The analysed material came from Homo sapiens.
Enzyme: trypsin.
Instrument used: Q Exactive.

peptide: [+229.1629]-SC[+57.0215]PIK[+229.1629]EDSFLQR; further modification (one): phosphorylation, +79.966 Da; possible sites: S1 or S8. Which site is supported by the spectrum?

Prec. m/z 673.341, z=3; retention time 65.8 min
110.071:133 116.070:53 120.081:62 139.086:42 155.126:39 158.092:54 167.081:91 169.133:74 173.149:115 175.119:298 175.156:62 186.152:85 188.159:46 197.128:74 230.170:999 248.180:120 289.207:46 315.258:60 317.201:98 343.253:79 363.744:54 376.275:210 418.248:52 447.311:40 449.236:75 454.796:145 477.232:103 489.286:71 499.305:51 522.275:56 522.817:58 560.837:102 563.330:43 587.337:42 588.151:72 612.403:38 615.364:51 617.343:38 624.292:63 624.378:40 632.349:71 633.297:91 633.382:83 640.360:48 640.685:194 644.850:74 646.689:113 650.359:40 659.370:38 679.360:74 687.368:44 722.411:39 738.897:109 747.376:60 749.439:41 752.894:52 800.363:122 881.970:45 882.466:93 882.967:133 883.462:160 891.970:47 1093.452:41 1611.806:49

Placement on S8 fits b1 at 317.201, b2 at 477.232 and b7(2+) at 644.850; placement on S1 does not. [+229.1629]-SC[+57.0215]PIK[+229.1629]EDS[+79.9663]FLQR, modified at S8.

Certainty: 99%
Peak labels:
| m/z | ion |
|---|---|
| 230.170 | cleaved tag |
| 175.119 | y1 |
| 640.685 | p-98(3+) |
| 477.232 | b2 |
| 317.201 | b1 |
| 449.236 | a2 |
| 679.360 | b8-98(2+) |
| 644.850 | b7(2+) |
| 632.349 | y5-98 |
| 120.081 | immonium F |
| 747.376 | y6-98 |
| 522.817 | b5(2+) |
| 158.092 | y1-17 |
| 752.894 | b9-98(2+) |
| 289.207 | a1 |
| 687.368 | b4 |
| 563.330 | y4 |
| 587.337 | b6(2+) |
| 722.411 | y10-98(2+) |
| 659.370 | a4 |
| 617.343 | y8-98(2+) |